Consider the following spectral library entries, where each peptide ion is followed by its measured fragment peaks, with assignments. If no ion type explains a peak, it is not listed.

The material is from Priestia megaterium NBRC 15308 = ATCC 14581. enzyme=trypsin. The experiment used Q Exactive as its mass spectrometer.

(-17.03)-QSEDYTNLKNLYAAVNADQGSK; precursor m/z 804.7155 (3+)
171.074 75 a2
216.097 81 TN internal
245.077 259 ED internal
273.121 70 QGS internal
291.166 193 y3
328.115 82 b3
401.217 150 y4-H2O
402.198 613 y4-NH3
419.225 553 y4
425.129 83 b4-H2O
443.141 535 b4
534.253 336 y5
578.206 110 a5
605.286 376 y6
606.202 235 b5
689.241 248 b6-H2O
701.318 132 y7-H2O
702.297 110 y7-NH3
707.248 103 b6
719.330 999 y7
818.392 513 y8
889.432 405 y9
934.376 848 b8
960.471 468 y10
1123.538 275 y11
1158.505 323 b10-H2O
1176.515 470 b10
1289.596 346 b11
Probability correct: 99%

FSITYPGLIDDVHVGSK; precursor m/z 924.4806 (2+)
129.102 457 y1-H2O
130.085 267 y1-NH3
136.075 884 imm. Y
147.113 507 y1
207.113 332 a2
235.107 503 b2
284.197 704 GLI internal
291.165 485 y3
390.233 472 y4
431.227 502 b4-H2O
467.190 327 DDVH internal
496.273 531 PGLID internal
527.290 729 y5
618.832 299 y12++
626.361 511 y6
741.384 223 y7
969.500 240 y9
1236.660 999 y12
Probability correct: 99%

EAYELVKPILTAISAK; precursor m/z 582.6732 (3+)
129.102 943 y1-H2O
130.086 110 y1-NH3
136.076 999 imm. Y
147.113 195 y1
173.092 157 a2
183.077 90 b2-H2O
183.149 256 PI-CO internal
197.128 52 LT-H2O internal
200.139 61 y2-H2O
201.087 75 b2
201.123 57 y2-NH3
211.144 153 PI internal
215.140 49 LT internal
218.150 79 y2
228.171 85 VK internal
243.134 66 EL internal
265.119 87 YE-CO internal
268.166 84 LTA-H2O internal
286.175 50 LTA internal
293.113 560 YE internal
305.182 244 y3
324.227 75 PIL internal
339.239 43 KPI internal
346.140 121 b3-H2O
406.197 107 YEL internal
418.266 185 y4
452.325 54 KPIL internal
457.290 41 y9++
475.183 188 b4-H2O
489.304 94 y5
496.310 66 PILTA internal
588.270 69 b5-H2O
590.352 301 y6
703.433 158 y7
913.571 335 y9
Probability correct: 99%

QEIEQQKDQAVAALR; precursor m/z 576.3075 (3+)
158.092 147 y1-NH3
175.119 704 y1
230.113 140 a2
240.097 860 b2-H2O
241.080 163 b2-NH3
242.150 118 AVA internal
243.133 195 EI internal
244.092 110 DQ internal
258.108 190 b2
271.175 220 y2-NH3
353.181 282 b3-H2O
354.165 244 b3-NH3
359.240 263 y3
371.190 152 b3
413.250 112 y4-NH3
430.276 999 y4
482.222 458 b4-H2O
529.345 745 y5
600.382 649 y6
610.280 336 b5-H2O
711.414 365 y7-NH3
728.441 590 y7
738.338 198 b6-H2O
843.467 661 y8
971.563 336 y9
1209.666 190 y11-H2O
Probability correct: 99%

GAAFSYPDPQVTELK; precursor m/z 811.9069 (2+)
120.081 686 imm. F
129.066 187 b2
129.102 277 y1-H2O
130.085 67 y1-NH3
136.075 298 imm. Y
147.113 114 y1
200.103 339 b3
260.196 235 y2
325.187 163 PQV internal
490.290 227 y4
555.281 160 PQVTE internal
814.467 999 y7
1026.542 223 y9
Probability correct: 99%

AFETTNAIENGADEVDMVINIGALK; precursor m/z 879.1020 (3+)
185.128 94 AI internal
187.070 83 AD internal
191.118 334 a2
200.139 124 IN-CO internal
217.082 91 DE-CO internal
219.080 95 DM-CO internal
219.112 312 b2
226.082 149 EN-H2O internal
228.134 218 IN internal
242.149 133 IGA internal
244.093 161 EN internal
245.077 303 DE internal
247.074 161 DM internal
260.197 155 y2
277.120 139 FE internal
285.157 97 NIG internal
331.234 173 y3
346.143 172 VDM internal
348.155 161 b3
356.193 190 NIGA internal
378.165 99 FET internal
388.255 631 y4
431.187 68 b4-H2O
501.339 366 y5
615.384 597 y6
646.287 60 b6-H2O
664.290 88 b6
717.319 117 b7-H2O
718.308 172 b7-NH3
728.467 999 y7
735.324 104 b7
827.531 382 y8
958.577 270 y9
1073.610 550 y10
Probability correct: 99%